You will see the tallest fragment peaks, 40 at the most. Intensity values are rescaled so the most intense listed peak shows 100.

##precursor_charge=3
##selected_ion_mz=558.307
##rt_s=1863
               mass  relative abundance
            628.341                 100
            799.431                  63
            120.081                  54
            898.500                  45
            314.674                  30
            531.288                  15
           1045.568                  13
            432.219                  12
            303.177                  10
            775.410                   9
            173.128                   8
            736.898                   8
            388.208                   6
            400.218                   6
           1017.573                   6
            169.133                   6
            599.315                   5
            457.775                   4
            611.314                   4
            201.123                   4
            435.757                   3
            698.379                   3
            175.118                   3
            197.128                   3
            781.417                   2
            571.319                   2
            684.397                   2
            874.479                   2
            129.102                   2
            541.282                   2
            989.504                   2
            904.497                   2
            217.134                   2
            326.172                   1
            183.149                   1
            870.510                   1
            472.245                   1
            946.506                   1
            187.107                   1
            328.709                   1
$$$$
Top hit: TVDRVLDVFPVEQR
How sure: confident, 99%
Also possible: none in contention
Mods: none | Chemical formula: C74H121N21O23 | Theoretical neutral mass: 1671.8944 Da | Intensity explained: 93% | Bonds covered: 10 of 13 | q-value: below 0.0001 | Precursor neutral mass: 1671.899 Da | Order not shown by the fragments: T1-V2, D3-V5
Fragment ions: imm F = 120.08, internal PV-CO = 169.13, a2 = 173.13, y1 = 175.12, internal PV = 197.13, b2 = 201.12, y2 = 303.18, y5++ = 314.67, internal PVE = 326.17, y6++ = 388.21, b7++ = 400.22, y3 = 432.22, y4 = 531.29, b5 = 571.32, y5-NH3 = 611.31, y5 = 628.34, b6 = 684.40, y12++ = 736.90, y6 = 775.41, b7-H2O = 781.42, b7 = 799.43, y7 = 874.48, b8 = 898.50, y8 = 989.50, a9 = 1017.57, b9 = 1045.57

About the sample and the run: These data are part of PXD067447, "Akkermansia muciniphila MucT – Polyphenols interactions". The sample is from Akkermansia muciniphila ATCC BAA-835. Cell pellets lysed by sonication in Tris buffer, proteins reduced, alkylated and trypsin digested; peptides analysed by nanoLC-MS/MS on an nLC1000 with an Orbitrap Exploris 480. Recorded for this sample: strain: MucT (ATCC BAA-835); material: cells; medium: basal medium; treatment: vehicle control; time: 12 h. Protein cleavage by trypsin. Peptides were fragmented with HCD and the spectra were recorded on Orbitrap Exploris 480.